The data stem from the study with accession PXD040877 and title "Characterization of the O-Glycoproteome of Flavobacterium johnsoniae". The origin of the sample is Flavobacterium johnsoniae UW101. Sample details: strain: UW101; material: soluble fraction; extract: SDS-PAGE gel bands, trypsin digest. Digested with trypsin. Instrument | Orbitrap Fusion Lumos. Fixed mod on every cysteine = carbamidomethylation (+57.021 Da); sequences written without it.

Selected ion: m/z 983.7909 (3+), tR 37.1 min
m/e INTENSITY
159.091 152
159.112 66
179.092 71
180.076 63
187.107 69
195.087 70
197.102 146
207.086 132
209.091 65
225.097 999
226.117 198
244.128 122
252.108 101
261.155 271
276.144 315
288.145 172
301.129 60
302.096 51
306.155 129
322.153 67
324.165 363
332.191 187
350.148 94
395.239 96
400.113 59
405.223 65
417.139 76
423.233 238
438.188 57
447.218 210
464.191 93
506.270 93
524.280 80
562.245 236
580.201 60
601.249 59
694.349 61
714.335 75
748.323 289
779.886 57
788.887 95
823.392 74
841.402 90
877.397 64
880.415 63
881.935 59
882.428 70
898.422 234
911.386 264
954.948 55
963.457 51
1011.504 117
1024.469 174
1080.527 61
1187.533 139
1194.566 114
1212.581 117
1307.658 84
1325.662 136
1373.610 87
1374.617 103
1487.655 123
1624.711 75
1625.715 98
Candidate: HSVVTSTEGISNIHNWYLYWDDANK
Estimated probability: 98%
Alternative assignments: -
Mods: none; Formula: C133H189N35O42; Intensity explained: 83%; Bonds covered: 19 of 24; Species: Flavobacterium johnsoniae; Measured neutral mass: 2948.351 Da; Residues the ladder does not order: H1-S2, S6-E8, S11-N12, N24-K25
Fragment matches: [(261.155, "y(2)"), (332.191, "y(3)"), (447.218, "y(4)"), (562.245, "y(5)"), (748.323, "y(6)"), (911.386, "y(7)"), (1024.469, "y(8)"), (1187.533, "y(9)"), (1373.610, "y(10)"), (1487.655, "y(11)"), (1624.711, "y(12)"), (225.097, "b(2)"), (324.165, "b(3)"), (423.233, "b(4)"), (524.280, "b(5)"), (841.402, "b(8)"), (898.422, "b(9)"), (1011.504, "b(10)"), (1212.581, "b(12)"), (1325.662, "b(13)"), (788.887, "b(15)(2+)"), (963.457, "b(17)(2+)"), (1194.566, "b(20)(2+)"), (244.128, "y(2)-17"), (207.086, "b(2)-18"), (405.223, "b(4)-18"), (506.270, "b(5)-18"), (694.349, "b(7)-18"), (823.392, "b(8)-18"), (880.415, "b(9)-18"), (1080.527, "b(11)-18"), (1307.658, "b(13)-18"), (779.886, "b(15)-18(2+)"), (954.948, "b(17)-17(2+)"), (197.102, "a(2)"), (395.239, "a(4)"), (159.112, "int(SV-28)"), (187.107, "int(SV)"), (252.108, "int(HN)"), (301.129, "int(NW)"), (302.096, "int(DDA)"), (322.153, "int(WY-28)"), (350.148, "int(WY)"), (417.139, "int(WDD)"), (438.188, "int(HNW)"), (464.191, "int(NWY)"), (580.201, "int(YWDD)"), (601.249, "int(HNWY)"), (159.091, "Imm-W"), (1374.617, "y(10)+i"), (1625.715, "y(12)+i")]